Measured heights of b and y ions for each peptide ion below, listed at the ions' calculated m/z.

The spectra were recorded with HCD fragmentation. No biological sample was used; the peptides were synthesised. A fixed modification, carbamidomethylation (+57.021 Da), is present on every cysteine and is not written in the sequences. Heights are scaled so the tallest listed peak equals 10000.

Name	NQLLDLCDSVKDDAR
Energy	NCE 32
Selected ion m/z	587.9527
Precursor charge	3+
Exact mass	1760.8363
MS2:
175.12=4180 "y1", 181.10=788 "y3++", 243.11=7163 "b2", 246.16=10000 "y2", 356.19=2947 "b3", 361.18=1809 "y3", 395.71=484 "y7++", 476.21=1615 "y4", 533.24=3325 "y9++", 589.78=7681 "y10++",
604.30=2581 "y5", 647.29=7744 "y11++", 703.37=1214 "y6", 703.83=9678 "y12++", 760.37=8096 "y13++", 790.41=2158 "y7", 905.43=2429 "y8", 1065.46=2153 "y9", 1178.55=538 "y10", 1293.57=828 "y11"

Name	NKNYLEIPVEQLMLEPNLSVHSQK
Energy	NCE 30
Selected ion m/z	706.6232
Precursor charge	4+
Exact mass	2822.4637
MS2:
147.11=963 "y1", 275.17=270 "y2", 362.20=1340 "y3", 438.23=930 "b7++", 456.75=464 "y8++", 486.76=2559 "b8++", 499.26=2070 "y4", 499.27=2070 "y13+++", 505.27=10000 "y9++", 520.25=604 "b4",
536.30=499 "b9++", 569.80=1104 "y10++", 598.33=1023 "y5", 600.82=298 "b10++", 626.34=1958 "y11++", 633.34=1848 "b5", 650.34=2588 "y17+++", 664.85=912 "b11++", 685.36=3682 "y6", 691.86=3174 "y12++",
721.39=591 "b12++", 748.40=2285 "y13++", 762.38=2080 "b6", 798.45=1067 "y7", 812.43=1396 "y14++", 821.43=634 "b21+++", 843.45=479 "b14++", 875.46=4897 "b7", 876.95=1221 "y15++", 912.49=1041 "y8",
926.49=457 "y16++", 975.01=1837 "y17++", 1009.54=9883 "y9", 1071.58=950 "b9", 1138.59=2395 "y10", 1200.63=564 "b10", 1251.67=1410 "y11", 1328.68=504 "b11", 1382.71=815 "y12"

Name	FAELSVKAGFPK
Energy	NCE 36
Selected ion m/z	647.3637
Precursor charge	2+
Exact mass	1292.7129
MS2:
147.11=1385 "y1", 219.11=10000 "b2", 244.17=7979 "y2", 324.20=153 "y6++", 348.16=5444 "b3", 391.23=704 "y3", 417.25=1174 "y8++", 448.26=1730 "y4", 461.24=409 "b4", 473.79=1385 "y9++",
519.29=3237 "y5", 538.31=703 "y10++", 548.27=191 "b5", 573.83=790 "y11++", 647.39=3867 "y6", 746.46=1735 "y7", 833.49=6680 "y8", 846.47=205 "b8", 903.49=732 "b9", 946.57=3071 "y9",
1050.56=188 "b10", 1075.61=2119 "y10", 1146.65=669 "y11"

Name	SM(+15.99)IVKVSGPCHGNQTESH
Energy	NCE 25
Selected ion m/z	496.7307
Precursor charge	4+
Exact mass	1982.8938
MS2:
156.08=1256 "y1", 235.07=2651 "b2", 243.11=869 "y2", 348.16=792 "b3", 372.15=197 "y3", 381.21=141 "b7++", 437.51=567 "y12+++", 447.23=552 "b4", 461.89=179 "b13+++", 473.20=292 "y4",
513.23=1884 "y14+++", 546.25=2646 "y15+++", 583.74=1292 "y10++", 583.95=10000 "y16+++", 612.25=1927 "y11++", 632.96=989 "y17+++", 655.76=4387 "y12++", 692.33=277 "b13++", 705.30=2010 "y13++", 769.34=980 "y14++",
772.32=500 "y7"

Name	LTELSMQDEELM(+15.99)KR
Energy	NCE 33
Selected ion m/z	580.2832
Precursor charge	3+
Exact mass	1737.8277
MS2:
175.12=3682 "y1", 215.14=7964 "b2", 303.21=1357 "y2", 344.18=1912 "b3", 346.69=234 "y5++", 411.21=569 "y6++", 450.25=1212 "y3", 468.73=729 "y7++", 532.76=1919 "y8++", 563.33=1637 "y4",
598.28=3796 "y9++", 641.79=10000 "y10++", 692.38=1849 "y5", 698.33=5786 "y11++", 762.86=5376 "y12++", 803.40=358 "b7", 813.38=4653 "y13++", 821.42=2554 "y6", 936.45=4043 "y7", 1047.47=772 "b9",
1064.50=2759 "y8", 1195.54=1008 "y9", 1282.58=2167 "y10", 1395.66=344 "y11"

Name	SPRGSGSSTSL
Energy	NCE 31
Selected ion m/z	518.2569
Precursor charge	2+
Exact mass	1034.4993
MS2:
132.10=4158 "y1", 219.13=10000 "y2", 271.64=236 "b6++", 315.15=762 "b7++", 320.18=509 "y3", 341.19=473 "b3", 358.67=460 "b8++", 485.25=373 "b5", 542.27=1504 "b6", 629.30=4646 "b7",
695.32=238 "y8", 716.33=6362 "b8", 817.38=8628 "b9", 904.41=3694 "b10"

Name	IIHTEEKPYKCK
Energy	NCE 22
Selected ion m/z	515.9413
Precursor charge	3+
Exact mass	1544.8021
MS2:
147.11=89 "y1", 227.18=1453 "b2", 348.18=1412 "y5++", 362.19=64 "b6++", 364.23=1002 "b3", 412.23=845 "y6++", 426.23=469 "b7++", 465.28=161 "b4", 474.76=84 "b8++", 476.75=1066 "y7++",
541.27=301 "y8++", 591.79=2318 "y9++", 594.32=408 "b5", 598.30=76 "y4", 660.32=10000 "y10++", 695.35=932 "y5", 700.36=166 "b11++", 716.87=729 "y11++", 723.37=698 "b6", 851.46=320 "b7"

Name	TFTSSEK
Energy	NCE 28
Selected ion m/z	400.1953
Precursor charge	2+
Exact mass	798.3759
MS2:
147.11=3511 "y1", 249.12=1658 "b2", 276.16=523 "y2", 349.67=440 "y6++", 350.17=118 "b3", 363.19=1151 "y3", 450.22=1503 "y4", 551.27=10000 "y5", 698.34=1528 "y6"

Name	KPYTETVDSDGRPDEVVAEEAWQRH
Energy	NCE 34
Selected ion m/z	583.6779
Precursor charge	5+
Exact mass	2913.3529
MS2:
156.08=10000 "y1", 220.62=266 "y3++", 226.15=636 "b2", 312.18=809 "y2", 313.66=728 "y4++", 349.18=500 "y5++", 389.22=441 "b3", 440.24=1534 "y3", 478.22=820 "y7++", 490.27=589 "b4",
513.74=993 "y8++", 563.28=876 "y9++", 593.62=515 "y15+++", 619.31=1797 "b5", 626.32=2031 "y4", 631.97=405 "y16+++", 697.35=2079 "y5", 699.32=1243 "y18+++", 720.36=3884 "b6", 826.40=1614 "y6",
955.44=1693 "y7", 1026.48=1848 "y8"